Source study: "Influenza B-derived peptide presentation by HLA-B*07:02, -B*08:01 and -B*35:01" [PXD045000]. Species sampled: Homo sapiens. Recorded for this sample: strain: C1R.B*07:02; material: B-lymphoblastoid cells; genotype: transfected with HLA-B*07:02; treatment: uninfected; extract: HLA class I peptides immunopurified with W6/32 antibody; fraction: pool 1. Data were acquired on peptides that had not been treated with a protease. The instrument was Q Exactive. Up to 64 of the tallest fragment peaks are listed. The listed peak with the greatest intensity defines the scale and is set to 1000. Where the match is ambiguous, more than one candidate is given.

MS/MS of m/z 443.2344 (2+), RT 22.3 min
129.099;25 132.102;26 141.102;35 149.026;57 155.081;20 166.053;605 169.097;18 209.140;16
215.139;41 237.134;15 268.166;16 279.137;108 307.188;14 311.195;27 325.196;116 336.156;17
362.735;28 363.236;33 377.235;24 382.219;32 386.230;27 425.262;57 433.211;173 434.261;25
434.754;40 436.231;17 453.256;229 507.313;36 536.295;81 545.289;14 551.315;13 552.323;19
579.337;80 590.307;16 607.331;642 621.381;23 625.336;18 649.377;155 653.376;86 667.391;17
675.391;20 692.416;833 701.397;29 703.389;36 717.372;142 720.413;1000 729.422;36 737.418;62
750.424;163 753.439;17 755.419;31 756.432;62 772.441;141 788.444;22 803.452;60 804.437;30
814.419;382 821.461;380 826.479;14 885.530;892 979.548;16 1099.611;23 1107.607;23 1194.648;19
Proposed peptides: {"APRQPGLM(+15.99)": "99%"}
PTMs: oxidation on M8 | Elemental formula: C37H64N12O11S | Error: +0.5 ppm | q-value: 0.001
Annotated peaks:
141.102	a2
155.081	internal-PG
166.053	y1
169.097	b2
215.139	y2-CH4SO
268.166	internal-PGL
279.137	y2
307.188	b3-H2O
325.196	b3
336.156	y3
382.219	internal-PRQ
425.262	a4
433.211	y4
436.231	b4-NH3
453.256	b4
536.295	internal-PRQPG
579.337	a6
590.307	b6-NH3
607.331	b6
649.377	internal-PRQPGL
653.376	y6-CH4SO
692.416	a7
703.389	b7-NH3
717.372	y6
720.413	b7
750.424	y7-CH4SO
814.419	y7